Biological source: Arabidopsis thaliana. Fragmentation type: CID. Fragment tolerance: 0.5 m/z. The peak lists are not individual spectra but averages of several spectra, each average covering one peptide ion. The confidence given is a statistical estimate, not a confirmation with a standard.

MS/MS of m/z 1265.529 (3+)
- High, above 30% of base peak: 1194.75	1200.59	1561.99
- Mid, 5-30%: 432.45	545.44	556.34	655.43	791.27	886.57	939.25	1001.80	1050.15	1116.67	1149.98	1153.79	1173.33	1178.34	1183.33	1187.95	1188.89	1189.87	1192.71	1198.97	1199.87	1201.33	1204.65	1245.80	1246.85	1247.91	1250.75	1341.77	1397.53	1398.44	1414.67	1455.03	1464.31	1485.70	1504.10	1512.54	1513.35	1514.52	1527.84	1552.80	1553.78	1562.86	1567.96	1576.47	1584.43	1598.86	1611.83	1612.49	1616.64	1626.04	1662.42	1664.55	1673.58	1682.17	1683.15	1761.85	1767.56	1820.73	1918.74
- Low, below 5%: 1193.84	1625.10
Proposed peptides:
  [Dimethyl]-EDSLTVPNRLTSGSLYDGS[Phospho]S[Phospho]S[Phospho]DEDDNNILGLSR (prob. 0.75)
Annotation: 432.45: y4+; 545.44: y5+; 556.34: b5-H2O+; 655.43: b6-H2O+; 886.57: y8+; 939.25: b17++; 1001.80: y9+ or b19-H3PO4++; 1050.15: y18-H3PO4++; 1116.67: y10+; 1149.98: y20-H3PO4++; 1153.79: b10+; 1198.97: y20++; 1245.80: y11+; 1246.85: y11+ 13C; 1341.77: b12+; 1397.53: b24++; 1455.03: b25++; 1464.31: y26-H3PO4++; 1485.70: b14+; 1512.54: b26++ or y27-H3PO4++; 1513.35: y26++; 1527.84: y13+; 1552.80: y27-H2O++; 1561.99: y27++; 1598.86: b15+; 1616.64: b28-H2O++; 1626.04: b28++; 1682.17: b29++; 1761.85: y31++ or b32-H3PO4++; 1767.56: b31++; 1820.73: y16-H3PO4+; 1918.74: y16+